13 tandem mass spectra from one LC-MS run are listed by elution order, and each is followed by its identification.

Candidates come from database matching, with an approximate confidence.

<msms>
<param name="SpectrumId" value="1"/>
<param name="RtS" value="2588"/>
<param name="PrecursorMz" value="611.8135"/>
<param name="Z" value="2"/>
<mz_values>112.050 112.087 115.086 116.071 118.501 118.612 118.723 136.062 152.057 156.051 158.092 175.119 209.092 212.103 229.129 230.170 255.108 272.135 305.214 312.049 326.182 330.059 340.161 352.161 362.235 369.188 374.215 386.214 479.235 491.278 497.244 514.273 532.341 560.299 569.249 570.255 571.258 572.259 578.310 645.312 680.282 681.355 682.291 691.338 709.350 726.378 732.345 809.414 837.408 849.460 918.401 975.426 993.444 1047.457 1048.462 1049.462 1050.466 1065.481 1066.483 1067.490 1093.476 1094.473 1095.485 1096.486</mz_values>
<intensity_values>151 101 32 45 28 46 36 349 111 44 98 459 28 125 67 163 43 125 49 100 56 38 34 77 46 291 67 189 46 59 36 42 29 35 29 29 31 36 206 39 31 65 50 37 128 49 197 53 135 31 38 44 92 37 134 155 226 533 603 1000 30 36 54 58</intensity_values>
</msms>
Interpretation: (tmtpro)-GESMQPNR
Estimated probability: 99%
Mass error: +2.3 ppm | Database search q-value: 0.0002 | Protein match: Eukaryotic translation initiation factor 3 subunit G (EIF3G, O75821) | Species: Homo sapiens | Measured neutral mass: 1221.612 Da
Fragment assignments: 112.087 = immonium R-NH3 | 158.092 = y1-NH3 | 175.119 = y1 | 272.135 = y2-NH3 | 305.214 = cleaved tag | 340.161 = internal QPN | 362.235 = b1 | 369.188 = y3-NH3 | 386.214 = y3 | 491.278 = b2 | 497.244 = y4-NH3 | 514.273 = y4 | 560.299 = b3-H2O | 578.310 = b3 | 645.312 = y5 | 681.355 = a4 | 691.338 = b4-H2O | 709.350 = b4 | 732.345 = y6 | 809.414 = a5 | 837.408 = b5

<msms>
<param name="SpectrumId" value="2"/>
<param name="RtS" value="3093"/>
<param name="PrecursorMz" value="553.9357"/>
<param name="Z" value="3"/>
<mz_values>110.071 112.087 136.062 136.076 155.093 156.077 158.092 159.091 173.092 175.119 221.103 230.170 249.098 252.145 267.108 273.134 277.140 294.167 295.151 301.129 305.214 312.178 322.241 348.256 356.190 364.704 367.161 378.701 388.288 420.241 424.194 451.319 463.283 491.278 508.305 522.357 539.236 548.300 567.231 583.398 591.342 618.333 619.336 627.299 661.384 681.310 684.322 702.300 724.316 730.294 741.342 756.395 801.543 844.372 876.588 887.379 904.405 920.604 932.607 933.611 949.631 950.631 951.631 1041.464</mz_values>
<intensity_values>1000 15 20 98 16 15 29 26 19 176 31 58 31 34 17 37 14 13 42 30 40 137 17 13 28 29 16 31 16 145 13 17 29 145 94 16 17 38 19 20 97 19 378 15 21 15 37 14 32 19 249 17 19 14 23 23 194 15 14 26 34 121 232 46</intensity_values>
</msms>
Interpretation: (tmtpro)-DAQHYGGWEHR
Estimated probability: 99%
Mass error: -1.3 ppm | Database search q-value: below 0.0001 | Protein match: Neutral alpha-glucosidase AB (GANAB, Q14697) | Species: Homo sapiens | Measured neutral mass: 1658.785 Da
Fragment assignments: 110.071 = immonium H | 112.087 = immonium R-NH3 | 136.076 = immonium Y | 158.092 = y1-NH3 | 159.091 = immonium W | 175.119 = y1 | 249.098 = internal EH-H2O | 267.108 = internal EH | 273.134 = internal HY-CO | 294.167 = y2-H2O | 295.151 = y2-NH3 | 301.129 = internal HY | 305.214 = cleaved tag | 312.178 = y2 | 378.701 = b4^2 | 420.241 = b1 | 424.194 = y3-NH3 | 463.283 = a2 | 491.278 = b2 | 591.342 = a3 | 619.336 = b3 | 627.299 = y4 | 684.322 = y5 | 724.316 = y6-NH3 | 741.342 = y6 | 756.395 = b4 | 887.379 = y7-NH3 | 904.405 = y7 | 1041.464 = y8

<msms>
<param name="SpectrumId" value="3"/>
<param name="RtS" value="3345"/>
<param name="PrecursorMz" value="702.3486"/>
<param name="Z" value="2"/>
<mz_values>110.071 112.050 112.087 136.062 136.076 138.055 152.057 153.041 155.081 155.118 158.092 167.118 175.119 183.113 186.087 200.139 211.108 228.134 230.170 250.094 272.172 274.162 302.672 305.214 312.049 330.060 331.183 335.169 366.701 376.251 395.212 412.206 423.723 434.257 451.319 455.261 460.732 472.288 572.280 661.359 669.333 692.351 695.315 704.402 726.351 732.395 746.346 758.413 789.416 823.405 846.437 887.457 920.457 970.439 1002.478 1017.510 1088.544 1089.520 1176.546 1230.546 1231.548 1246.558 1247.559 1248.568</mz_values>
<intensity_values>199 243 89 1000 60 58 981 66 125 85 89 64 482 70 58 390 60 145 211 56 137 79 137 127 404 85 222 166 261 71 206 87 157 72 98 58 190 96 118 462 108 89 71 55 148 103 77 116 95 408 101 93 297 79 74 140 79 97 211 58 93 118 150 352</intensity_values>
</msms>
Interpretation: (tmtpro)-ENGSPYNYR
Estimated probability: 90%
Mass error: +1.8 ppm | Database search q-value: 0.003 | Protein match: Signal-induced proliferation-associated 1-like protein 1 (SIPA1L1, O43166) | Species: Homo sapiens | Measured neutral mass: 1402.683 Da
Fragment assignments: 112.087 = immonium R-NH3 | 136.076 = immonium Y | 158.092 = y1-NH3 | 175.119 = y1 | 305.214 = cleaved tag | 434.257 = b1 | 692.351 = b4 | 695.315 = y5-NH3 | 789.416 = b5 | 970.439 = y8

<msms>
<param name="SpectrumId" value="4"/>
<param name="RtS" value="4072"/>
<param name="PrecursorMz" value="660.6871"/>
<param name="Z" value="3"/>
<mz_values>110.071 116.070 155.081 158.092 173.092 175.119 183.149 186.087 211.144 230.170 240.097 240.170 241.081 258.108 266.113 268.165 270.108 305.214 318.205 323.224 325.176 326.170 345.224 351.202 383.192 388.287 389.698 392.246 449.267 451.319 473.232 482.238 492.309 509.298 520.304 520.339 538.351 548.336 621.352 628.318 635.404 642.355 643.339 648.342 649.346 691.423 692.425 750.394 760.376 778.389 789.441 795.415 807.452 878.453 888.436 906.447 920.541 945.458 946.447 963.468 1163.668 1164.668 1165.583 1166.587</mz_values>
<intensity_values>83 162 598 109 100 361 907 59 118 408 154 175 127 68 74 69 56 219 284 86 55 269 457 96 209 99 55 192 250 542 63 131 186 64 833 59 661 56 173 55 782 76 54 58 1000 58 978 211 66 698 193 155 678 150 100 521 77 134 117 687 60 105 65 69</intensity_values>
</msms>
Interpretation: (tmtpro)-SGAEEQGPIDGPSK(tmtpro)
Estimated probability: 99%
Mass error: -3.1 ppm | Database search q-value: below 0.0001 | Protein match: Trans-Golgi network integral membrane protein 2 (TGOLN2, O43493) | Species: Homo sapiens | Measured neutral mass: 1979.039 Da
Fragment assignments: 155.081 = internal GP | 158.092 = internal QG-CO | 183.149 = internal PI-CO | 186.087 = internal QG | 211.144 = internal PI | 240.097 = internal EQ-H2O | 258.108 = internal EQ | 268.165 = internal GPI | 270.108 = internal DGP | 305.214 = cleaved tag | 318.205 = y3^2 | 326.170 = internal PID | 383.192 = internal GPID | 392.246 = b1 | 449.267 = b2 | 451.319 = y1 | 492.309 = a3 | 509.298 = y7^2 | 520.304 = b3 | 520.339 = y2-H2O | 538.351 = y2 | 621.352 = a4 | 635.404 = y3 | 649.346 = b4 | 692.425 = y4 | 750.394 = a5 | 760.376 = b5-H2O | 778.389 = b5 | 789.441 = y5-H2O | 807.452 = y5 | 878.453 = a6 | 888.436 = b6-H2O | 906.447 = b6 | 920.541 = y6 | 945.458 = b7-H2O | 946.447 = b7-NH3 | 963.468 = b7

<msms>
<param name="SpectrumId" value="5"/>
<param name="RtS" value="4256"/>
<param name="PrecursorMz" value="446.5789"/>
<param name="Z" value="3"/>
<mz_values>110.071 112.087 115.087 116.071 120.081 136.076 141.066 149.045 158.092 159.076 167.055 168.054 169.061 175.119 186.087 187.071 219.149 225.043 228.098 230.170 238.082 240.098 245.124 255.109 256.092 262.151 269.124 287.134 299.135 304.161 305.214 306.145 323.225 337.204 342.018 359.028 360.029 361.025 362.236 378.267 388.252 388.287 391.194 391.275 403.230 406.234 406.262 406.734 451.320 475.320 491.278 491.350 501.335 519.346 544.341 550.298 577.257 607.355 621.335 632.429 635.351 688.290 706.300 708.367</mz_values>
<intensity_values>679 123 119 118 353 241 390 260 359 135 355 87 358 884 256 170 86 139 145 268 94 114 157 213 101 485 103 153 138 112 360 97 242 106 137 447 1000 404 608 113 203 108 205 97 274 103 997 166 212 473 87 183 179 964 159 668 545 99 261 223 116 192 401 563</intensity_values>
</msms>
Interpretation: (tmtpro)-TLLEGEESR
Estimated probability: 99%
Mass error: -0.8 ppm | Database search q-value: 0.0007 | Protein match: Keratin, type II cytoskeletal 1 (KRT1, P04264) | Species: Homo sapiens | Measured neutral mass: 1336.715 Da
Fragment assignments: 112.087 = immonium R-NH3 | 158.092 = y1-NH3 | 175.119 = y1 | 245.124 = y2-NH3 | 262.151 = y2 | 305.214 = cleaved tag | 378.267 = a1 | 391.194 = y3 | 406.262 = b1 | 491.350 = a2 | 501.335 = b2-H2O | 519.346 = b2 | 577.257 = y5 | 632.429 = b3 | 688.290 = y6-H2O | 706.300 = y6

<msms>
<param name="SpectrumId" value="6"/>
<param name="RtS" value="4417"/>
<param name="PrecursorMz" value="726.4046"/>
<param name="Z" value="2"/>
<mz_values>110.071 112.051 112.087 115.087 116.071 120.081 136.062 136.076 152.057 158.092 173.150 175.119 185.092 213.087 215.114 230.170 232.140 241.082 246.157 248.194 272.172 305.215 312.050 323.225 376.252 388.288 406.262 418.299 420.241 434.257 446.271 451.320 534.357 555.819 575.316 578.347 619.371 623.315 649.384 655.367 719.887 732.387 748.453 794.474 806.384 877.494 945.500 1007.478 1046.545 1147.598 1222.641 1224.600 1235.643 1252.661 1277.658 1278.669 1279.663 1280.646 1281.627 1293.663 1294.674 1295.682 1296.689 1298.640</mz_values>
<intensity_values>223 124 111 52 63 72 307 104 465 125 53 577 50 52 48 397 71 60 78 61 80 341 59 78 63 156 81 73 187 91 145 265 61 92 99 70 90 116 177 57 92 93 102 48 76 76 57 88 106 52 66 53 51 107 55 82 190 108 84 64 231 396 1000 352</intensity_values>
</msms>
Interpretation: (tmtpro)-TTAAVEETIGR
Estimated probability: 99%
Mass error: -0.4 ppm | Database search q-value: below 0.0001 | Protein match: A-kinase anchor protein 9 (AKAP9, Q99996) | Species: Homo sapiens | Measured neutral mass: 1450.795 Da
Fragment assignments: 112.087 = immonium R-NH3 | 158.092 = y1-NH3 | 175.119 = y1 | 215.114 = y2-NH3 | 232.140 = y2 | 305.215 = cleaved tag | 406.262 = b1 | 446.271 = y4 | 575.316 = y5 | 578.347 = b3 | 649.384 = b4 | 748.453 = b5 | 877.494 = b6 | 945.500 = y9 | 1046.545 = y10

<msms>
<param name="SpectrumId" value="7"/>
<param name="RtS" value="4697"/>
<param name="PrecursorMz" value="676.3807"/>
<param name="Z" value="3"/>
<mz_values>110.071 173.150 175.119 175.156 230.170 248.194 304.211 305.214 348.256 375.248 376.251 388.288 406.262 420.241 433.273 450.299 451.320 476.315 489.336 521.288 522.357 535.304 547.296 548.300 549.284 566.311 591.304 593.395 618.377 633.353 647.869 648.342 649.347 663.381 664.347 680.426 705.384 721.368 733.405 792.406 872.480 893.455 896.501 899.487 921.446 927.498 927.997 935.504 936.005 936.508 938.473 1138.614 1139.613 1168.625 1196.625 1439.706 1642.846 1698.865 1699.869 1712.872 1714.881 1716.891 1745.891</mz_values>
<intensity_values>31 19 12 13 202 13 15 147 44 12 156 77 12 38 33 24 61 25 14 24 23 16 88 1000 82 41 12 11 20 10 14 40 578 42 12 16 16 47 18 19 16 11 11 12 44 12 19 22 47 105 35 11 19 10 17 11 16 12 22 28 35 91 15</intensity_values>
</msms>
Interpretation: (tmtpro)-ALEDRLESESAAK(tmtpro)
Estimated probability: 90%
Mass error: +0.5 ppm | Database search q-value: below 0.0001 | Protein match: Golgin subfamily A member 4 (GOLGA4, Q13439) | Species: Homo sapiens | Measured neutral mass: 2026.120 Da
Fragment assignments: 305.214 = cleaved tag | 348.256 = a1 | 376.251 = b1 | 451.320 = y1 | 489.336 = b2 | 522.357 = y2 | 593.395 = y3 | 618.377 = b3 | 647.869 = y9^2 | 680.426 = y4 | 705.384 = y10^2 | 733.405 = b4 | 872.480 = b5-NH3 | 896.501 = y6

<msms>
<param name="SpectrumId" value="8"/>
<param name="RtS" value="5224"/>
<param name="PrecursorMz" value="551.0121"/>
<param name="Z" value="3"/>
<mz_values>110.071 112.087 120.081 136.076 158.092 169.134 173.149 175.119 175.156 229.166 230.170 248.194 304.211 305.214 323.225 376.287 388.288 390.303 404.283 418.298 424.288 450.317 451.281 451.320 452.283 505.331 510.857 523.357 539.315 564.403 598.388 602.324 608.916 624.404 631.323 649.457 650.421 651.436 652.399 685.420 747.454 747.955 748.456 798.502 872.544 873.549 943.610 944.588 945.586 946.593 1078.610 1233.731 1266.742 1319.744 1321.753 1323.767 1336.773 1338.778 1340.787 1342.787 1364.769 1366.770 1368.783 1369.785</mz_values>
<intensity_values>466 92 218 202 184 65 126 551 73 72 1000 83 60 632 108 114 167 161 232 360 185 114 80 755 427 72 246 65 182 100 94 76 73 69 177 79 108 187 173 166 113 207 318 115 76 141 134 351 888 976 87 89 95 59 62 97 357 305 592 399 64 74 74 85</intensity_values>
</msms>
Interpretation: (tmtpro)-ILGK(tmtpro)PVMER
Estimated probability: 90%
Mass error: -0.2 ppm | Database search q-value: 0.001 | Protein match: Guanidinoacetate N-methyltransferase (GAMT, Q14353) | Species: Homo sapiens | Measured neutral mass: 1650.014 Da
Fragment assignments: 112.087 = immonium R-NH3 | 158.092 = y1-NH3 | 175.119 = y1 | 305.214 = cleaved tag | 390.303 = a1 | 418.298 = b1 | 510.857 = b4^2 | 608.916 = b6^2 | 631.323 = y5 | 1233.731 = y8

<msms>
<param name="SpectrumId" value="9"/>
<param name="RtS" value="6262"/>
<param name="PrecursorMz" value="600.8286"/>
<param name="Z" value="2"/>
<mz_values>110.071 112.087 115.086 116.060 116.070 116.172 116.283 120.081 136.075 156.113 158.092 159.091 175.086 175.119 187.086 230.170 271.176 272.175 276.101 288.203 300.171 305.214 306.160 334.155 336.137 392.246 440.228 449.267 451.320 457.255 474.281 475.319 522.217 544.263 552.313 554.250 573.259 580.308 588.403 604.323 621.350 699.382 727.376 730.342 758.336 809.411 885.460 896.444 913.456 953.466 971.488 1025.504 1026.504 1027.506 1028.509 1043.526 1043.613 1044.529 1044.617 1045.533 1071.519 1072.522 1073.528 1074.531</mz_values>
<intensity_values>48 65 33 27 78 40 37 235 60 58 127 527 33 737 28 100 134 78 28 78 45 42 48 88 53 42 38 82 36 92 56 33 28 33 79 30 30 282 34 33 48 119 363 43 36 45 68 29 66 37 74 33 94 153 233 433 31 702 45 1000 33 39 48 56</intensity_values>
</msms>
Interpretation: (tmtpro)-SGMFWLR
Estimated probability: 99%
Mass error: -1.6 ppm | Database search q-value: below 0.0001 | Protein match: Cytochrome b-c1 complex subunit 1, mitochondrial (UQCRC1, P31930) | Species: Homo sapiens | Measured neutral mass: 1199.643 Da
Fragment assignments: 112.087 = immonium R-NH3 | 120.081 = immonium F | 158.092 = y1-NH3 | 159.091 = immonium W | 175.119 = y1 | 271.176 = y2-NH3 | 288.203 = y2 | 305.214 = cleaved tag | 336.137 = internal GMF | 392.246 = b1 | 449.267 = b2 | 457.255 = y3-NH3 | 474.281 = y3 | 522.217 = internal GMFW | 552.313 = a3 | 580.308 = b3 | 604.323 = y4-NH3 | 621.350 = y4 | 699.382 = a4 | 727.376 = b4 | 809.411 = y6 | 885.460 = a5 | 913.456 = b5

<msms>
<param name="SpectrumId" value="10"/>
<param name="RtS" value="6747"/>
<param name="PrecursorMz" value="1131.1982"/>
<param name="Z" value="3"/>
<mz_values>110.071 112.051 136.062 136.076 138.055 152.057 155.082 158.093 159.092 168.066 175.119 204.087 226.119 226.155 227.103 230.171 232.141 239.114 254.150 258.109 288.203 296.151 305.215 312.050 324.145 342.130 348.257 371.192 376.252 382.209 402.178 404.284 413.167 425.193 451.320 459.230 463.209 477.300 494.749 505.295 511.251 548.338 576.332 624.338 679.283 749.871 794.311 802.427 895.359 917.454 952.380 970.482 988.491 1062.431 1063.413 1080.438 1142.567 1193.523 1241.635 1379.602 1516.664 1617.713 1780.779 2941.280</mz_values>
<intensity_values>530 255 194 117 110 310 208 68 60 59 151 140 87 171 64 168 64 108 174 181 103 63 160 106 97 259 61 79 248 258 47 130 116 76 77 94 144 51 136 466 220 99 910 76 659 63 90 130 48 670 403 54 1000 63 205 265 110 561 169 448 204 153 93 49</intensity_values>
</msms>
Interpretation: (tmtpro)-AEAPEDAPGVQELYTHWLQGTDSEC(cam)AGR
Estimated probability: 99%
Mass error: -0.6 ppm | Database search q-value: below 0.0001 | Protein match: Cytosolic iron-sulfur assembly component 3 (CIAO3, Q9H6Q4) | Species: Homo sapiens | Measured neutral mass: 3390.573 Da
Fragment assignments: 110.071 = immonium H | 136.076 = immonium Y | 155.082 = internal PG | 158.093 = y1-NH3 | 159.092 = immonium W | 175.119 = y1 | 226.119 = internal APG | 227.103 = internal PE | 232.141 = y2 | 239.114 = internal TH | 254.150 = internal PGV | 258.109 = internal QE | 296.151 = internal HW-CO | 305.215 = cleaved tag | 324.145 = internal HW | 342.130 = internal PED | 348.257 = a1 | 371.192 = internal QEL | 376.252 = b1 | 382.209 = internal PGVQ | 402.178 = internal YTH | 413.167 = internal APED | 425.193 = internal THW | 463.209 = y4 | 477.300 = a2 | 505.295 = b2 | 511.251 = internal PGVQE | 548.338 = a3 | 576.332 = b3 | 624.338 = internal PGVQEL | 679.283 = y6 | 794.311 = y7 | 802.427 = b5 | 895.359 = y8 | 917.454 = b6 | 952.380 = y9 | 970.482 = b7-H2O | 988.491 = b7 | 1062.431 = y10-H2O | 1063.413 = y10-NH3 | 1080.438 = y10 | 1142.567 = b9 | 1193.523 = y11 | 1241.635 = b10 | 1379.602 = y12 | 1516.664 = y13 | 1617.713 = y14 | 1780.779 = y15

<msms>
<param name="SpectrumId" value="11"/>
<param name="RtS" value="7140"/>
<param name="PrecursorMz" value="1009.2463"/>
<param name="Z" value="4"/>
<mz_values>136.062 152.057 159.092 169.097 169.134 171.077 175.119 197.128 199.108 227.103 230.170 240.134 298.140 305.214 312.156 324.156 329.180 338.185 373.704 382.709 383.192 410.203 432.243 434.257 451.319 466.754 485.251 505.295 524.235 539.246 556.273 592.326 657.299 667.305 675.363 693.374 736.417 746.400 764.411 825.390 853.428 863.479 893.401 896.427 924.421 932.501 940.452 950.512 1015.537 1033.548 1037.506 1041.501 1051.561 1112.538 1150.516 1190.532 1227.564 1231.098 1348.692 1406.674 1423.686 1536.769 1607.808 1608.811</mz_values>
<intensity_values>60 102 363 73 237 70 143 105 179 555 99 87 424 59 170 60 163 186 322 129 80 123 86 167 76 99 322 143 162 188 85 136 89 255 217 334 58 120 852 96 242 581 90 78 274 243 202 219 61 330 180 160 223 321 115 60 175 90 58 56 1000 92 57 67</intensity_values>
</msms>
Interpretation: (tmtpro)-EASTAVSTPEAPEPPSQEQWAIPVDATSPVGDFYR
Estimated probability: 99%
Mass error: +0.2 ppm | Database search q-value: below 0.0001 | Protein match: Superkiller complex protein 2 (SKIC2, Q15477) | Species: Homo sapiens | Measured neutral mass: 4032.956 Da
Fragment assignments: 159.092 = immonium W | 169.097 = internal AP | 169.134 = internal PV-CO | 175.119 = y1 | 197.128 = internal PV | 199.108 = internal TP | 227.103 = internal PE | 298.140 = internal PEA | 305.214 = cleaved tag | 312.156 = internal PVD | 324.156 = internal PEP | 338.185 = y2 | 383.192 = internal PVDA | 410.203 = internal PPSQ | 434.257 = b1 | 485.251 = y3 | 505.295 = b2 | 524.235 = internal PEAPE | 539.246 = internal PPSQE | 592.326 = b3 | 657.299 = y5 | 667.305 = internal PPSQEQ | 675.363 = b4-H2O | 693.374 = b4 | 736.417 = a5 | 746.400 = b5-H2O | 764.411 = b5 | 853.428 = y7 | 863.479 = b6 | 932.501 = b7-H2O | 940.452 = y8 | 950.512 = b7 | 1033.548 = b8-H2O | 1041.501 = y9 | 1051.561 = b8 | 1112.538 = y10 | 1227.564 = y11 | 1348.692 = b11 | 1423.686 = y13 | 1536.769 = y14 | 1607.808 = y15 | 1608.811 = y15 M+1

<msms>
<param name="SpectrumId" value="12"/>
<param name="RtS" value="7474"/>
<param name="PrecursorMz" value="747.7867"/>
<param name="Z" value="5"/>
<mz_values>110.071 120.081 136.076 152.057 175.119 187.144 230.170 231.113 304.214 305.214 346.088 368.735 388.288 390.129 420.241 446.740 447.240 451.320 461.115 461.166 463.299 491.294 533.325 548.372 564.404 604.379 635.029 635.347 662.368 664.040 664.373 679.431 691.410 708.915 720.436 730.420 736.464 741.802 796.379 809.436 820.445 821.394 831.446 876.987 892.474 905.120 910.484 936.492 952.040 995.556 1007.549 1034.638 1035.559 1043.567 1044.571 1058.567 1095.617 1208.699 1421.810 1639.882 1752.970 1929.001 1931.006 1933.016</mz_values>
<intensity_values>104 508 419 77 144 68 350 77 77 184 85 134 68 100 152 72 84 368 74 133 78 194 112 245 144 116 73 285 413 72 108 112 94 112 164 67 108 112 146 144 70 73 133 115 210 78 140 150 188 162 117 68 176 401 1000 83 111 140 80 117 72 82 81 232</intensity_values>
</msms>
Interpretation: (tmtpro)-DLEFTIYDDDDVSPFLEGLEERPQRK(tmtpro)
Estimated probability: 90%
Mass error: -0.0 ppm | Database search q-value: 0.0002 | Protein match: Proteasome subunit alpha type-1 (PSMA1, P25786) | Species: Homo sapiens | Measured neutral mass: 3733.897 Da
Fragment assignments: 120.081 = immonium F | 136.076 = immonium Y | 304.214 = y2^2 | 305.214 = cleaved tag | 346.088 = internal DDD | 420.241 = b1 | 451.320 = y1 | 461.115 = internal DDDD | 533.325 = b2 | 635.029 = y13^3 | 662.368 = b3 | 664.040 = y14^3 | 664.373 = y14^3 M+1 | 708.915 = y9^2 | 809.436 = b4 | 892.474 = b5-H2O | 910.484 = b5 | 952.040 = y13^2 | 995.556 = y14^2
Probably mixed in: (tmtpro)-WLSMNVLMLDEK(tmtpro)R (3+), giving 175.119 = y1 | 604.379 = b2 | 691.410 = b3 | 736.464 = y3 | 936.492 = b5 | 1035.559 = b6 | 1095.617 = y6 | 1208.699 = y7 | 1421.810 = y9 | 1639.882 = y11 | 1752.970 = y12

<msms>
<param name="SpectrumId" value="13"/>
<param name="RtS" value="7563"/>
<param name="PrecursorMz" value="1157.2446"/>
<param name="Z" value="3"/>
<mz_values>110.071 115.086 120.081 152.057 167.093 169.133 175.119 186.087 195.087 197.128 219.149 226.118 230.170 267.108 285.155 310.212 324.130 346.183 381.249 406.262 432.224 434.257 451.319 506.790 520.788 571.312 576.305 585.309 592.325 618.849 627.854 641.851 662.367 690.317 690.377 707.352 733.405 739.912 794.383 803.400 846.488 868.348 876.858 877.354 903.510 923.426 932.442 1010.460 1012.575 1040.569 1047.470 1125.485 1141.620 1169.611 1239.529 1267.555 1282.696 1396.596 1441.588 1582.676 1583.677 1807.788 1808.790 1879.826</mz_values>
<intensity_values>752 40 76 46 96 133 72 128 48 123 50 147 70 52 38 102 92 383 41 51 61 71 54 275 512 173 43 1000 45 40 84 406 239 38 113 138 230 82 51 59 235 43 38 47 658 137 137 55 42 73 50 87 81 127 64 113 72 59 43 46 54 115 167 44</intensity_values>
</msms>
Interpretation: (tmtpro)-ELDALGHELPVLAPQWEGYDELQTDGNR
Estimated probability: 99%
Mass error: -0.1 ppm | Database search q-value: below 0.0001 | Protein match: BH3-interacting domain death agonist (BID, P55957) | Species: Homo sapiens | Measured neutral mass: 3468.712 Da
Fragment assignments: 110.071 = immonium H | 167.093 = internal GH-CO | 169.133 = internal PV-CO | 175.119 = y1 | 195.087 = internal GH | 197.128 = internal PV | 226.118 = internal PQ | 267.108 = internal HE | 310.212 = internal LPV | 324.130 = internal GHE | 346.183 = y3 | 381.249 = internal PVLA | 406.262 = a1 | 434.257 = b1 | 520.788 = b7^2 | 576.305 = b8-H2O^2 | 585.309 = b8^2 | 641.851 = b9^2 | 662.367 = b3 | 690.317 = y6 | 690.377 = b10^2 | 733.405 = b4 | 739.912 = b11^2 | 803.400 = y7 | 846.488 = b5 | 903.510 = b6 | 932.442 = y8 | 1012.575 = a7 | 1040.569 = b7 | 1047.470 = y9 | 1141.620 = a8 | 1169.611 = b8 | 1267.555 = y11 | 1282.696 = b9 | 1396.596 = y12 | 1582.676 = y13 | 1583.677 = y13 M+1 | 1807.788 = y15 | 1808.790 = y15 M+1

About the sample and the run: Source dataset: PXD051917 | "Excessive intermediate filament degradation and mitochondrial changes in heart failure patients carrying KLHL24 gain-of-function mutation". Sample source (organism): Homo sapiens. Proteolysis was carried out with trypsin. Instrument: Orbitrap Exploris 480, HCD.